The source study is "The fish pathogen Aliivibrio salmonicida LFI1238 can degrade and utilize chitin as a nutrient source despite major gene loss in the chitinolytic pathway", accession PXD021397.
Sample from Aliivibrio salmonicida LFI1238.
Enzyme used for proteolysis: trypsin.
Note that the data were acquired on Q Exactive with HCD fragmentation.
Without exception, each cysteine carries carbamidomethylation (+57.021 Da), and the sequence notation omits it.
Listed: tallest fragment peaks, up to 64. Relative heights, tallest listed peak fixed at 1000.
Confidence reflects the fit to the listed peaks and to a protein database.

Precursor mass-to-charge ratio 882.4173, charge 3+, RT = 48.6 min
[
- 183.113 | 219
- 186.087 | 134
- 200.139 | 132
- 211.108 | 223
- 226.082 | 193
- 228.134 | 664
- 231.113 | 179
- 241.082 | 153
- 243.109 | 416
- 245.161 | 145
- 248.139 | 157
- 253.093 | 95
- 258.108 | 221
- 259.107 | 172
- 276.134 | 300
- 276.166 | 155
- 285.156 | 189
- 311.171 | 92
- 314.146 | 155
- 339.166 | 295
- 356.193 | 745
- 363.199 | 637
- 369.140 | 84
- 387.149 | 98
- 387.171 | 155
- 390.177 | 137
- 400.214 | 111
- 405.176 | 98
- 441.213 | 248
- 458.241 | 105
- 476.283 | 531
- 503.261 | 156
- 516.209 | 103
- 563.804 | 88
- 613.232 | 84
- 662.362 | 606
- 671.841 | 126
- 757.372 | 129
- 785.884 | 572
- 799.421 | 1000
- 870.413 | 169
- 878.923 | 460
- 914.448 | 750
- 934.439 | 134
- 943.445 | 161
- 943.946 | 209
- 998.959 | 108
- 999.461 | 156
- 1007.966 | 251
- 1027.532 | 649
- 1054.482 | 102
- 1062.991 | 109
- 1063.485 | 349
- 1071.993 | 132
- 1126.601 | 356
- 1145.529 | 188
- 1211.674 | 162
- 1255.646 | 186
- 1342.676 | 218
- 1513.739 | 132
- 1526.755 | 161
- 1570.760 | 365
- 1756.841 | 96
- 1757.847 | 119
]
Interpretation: LNQFQEEWGGNSEVIDHWLSTR (confidence 0.99)
PTMs: none
Chemical formula: C117H169N33O38
Intensity explained: 83%
Protein: Regulator of RNA polymerase sigma (70) subunit (VSAL_I2854, B6ENC0)
Protein positions: 14-35
Residues whose order the peaks leave open: L1-N2, G10-N11, T21-R22
Peak identities: 200.14 = a2; 211.11 = b2-NH3; 228.13 = b2; 243.11 = int(NQ); 248.14 = int(QF-CO); 253.09 = int(DH); 258.11 = int(QE); 276.13 = int(QF); 276.17 = y2; 339.17 = b3-NH3; 356.19 = b3; 363.20 = y3; 369.14 = int(QEE-H2O); 387.15 = int(QEE); 390.18 = int(NQF); 400.21 = y6²⁺; 405.18 = int(FQE); 476.28 = y4; 503.26 = b4; 563.80 = y9²⁺; 662.36 = y5; 671.84 = y11²⁺; 757.37 = y13²⁺; 785.88 = y14²⁺; 799.42 = y6; 870.41 = y15-NH3²⁺; 878.92 = y15²⁺; 914.45 = y7; 934.44 = y16-H2O²⁺; 943.45 = y16²⁺; 943.95 = y16²⁺ 13C; 998.96 = y17-H2O²⁺; 999.46 = y17-NH3²⁺; 1007.97 = y17²⁺; 1027.53 = y8; 1062.99 = y18-H2O²⁺; 1063.49 = y18-NH3²⁺; 1071.99 = y18²⁺; 1126.60 = y9; 1145.53 = y19²⁺; 1255.65 = y10; 1342.68 = y11; 1513.74 = y13; 1570.76 = y14; 1756.84 = y15; 1757.85 = y15 13C